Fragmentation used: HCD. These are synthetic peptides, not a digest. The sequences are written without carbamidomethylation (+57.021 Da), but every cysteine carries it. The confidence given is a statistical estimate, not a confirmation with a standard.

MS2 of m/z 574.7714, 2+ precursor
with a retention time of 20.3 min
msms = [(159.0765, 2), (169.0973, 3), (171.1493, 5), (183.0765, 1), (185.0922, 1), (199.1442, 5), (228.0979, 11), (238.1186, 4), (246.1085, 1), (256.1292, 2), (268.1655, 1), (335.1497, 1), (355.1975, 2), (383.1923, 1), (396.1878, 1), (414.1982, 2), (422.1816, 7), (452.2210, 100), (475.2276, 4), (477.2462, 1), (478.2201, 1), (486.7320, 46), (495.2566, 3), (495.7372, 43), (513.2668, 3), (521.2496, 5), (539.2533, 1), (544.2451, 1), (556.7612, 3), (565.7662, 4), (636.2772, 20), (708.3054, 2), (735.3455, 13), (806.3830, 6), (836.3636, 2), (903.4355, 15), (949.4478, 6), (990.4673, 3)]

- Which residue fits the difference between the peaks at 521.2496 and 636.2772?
  The interval measures 115.0276 and matches aspartate (D), residue mass 115.0269.

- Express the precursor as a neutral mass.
  Evaluating 2 × (m/z − 1.00728) gives 1147.528 Da.

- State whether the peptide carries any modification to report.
  No, none.

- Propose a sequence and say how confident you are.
  ASSPAVDVSCR, 0.99

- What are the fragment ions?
  335.1497: y2+ | 422.1816: y3+ | 521.2496: y4+ | 636.2772: y5+ | 735.3455: y6+ | 806.3830: y7+ | 903.4355: y8+ | 452.2210: y8++ | 990.4673: y9+ | 495.7372: y9++ | 539.2533: y10++ | 159.0765: b2+ | 246.1085: b3+ | 414.1982: b5+ | 513.2668: b6+ | 486.7320: y9-H2O++ | 228.0979: b3-H2O+ | 396.1878: b5-H2O+ | 495.2566: b6-H2O+ | 565.7662: precursor-H2O++ | 169.0973: internal PA | 185.0922: internal SP | 238.1186: internal SPA-H2O | 256.1292: internal SPA | 268.1655: internal PAV | 355.1975: internal SPAV | 383.1923: internal PAVD

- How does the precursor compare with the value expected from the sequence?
  Expected m/z 574.7719; deviation -0.8 ppm.

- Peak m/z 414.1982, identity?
  Peak at m/z 414.1982, assigned b5+: the first 5 residues (ASSPA), charge 1+.

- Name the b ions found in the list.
  b2, b3, b5 and b6.

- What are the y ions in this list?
  y2, y3, y4, y5, y6, y7, y8, y9 and y10.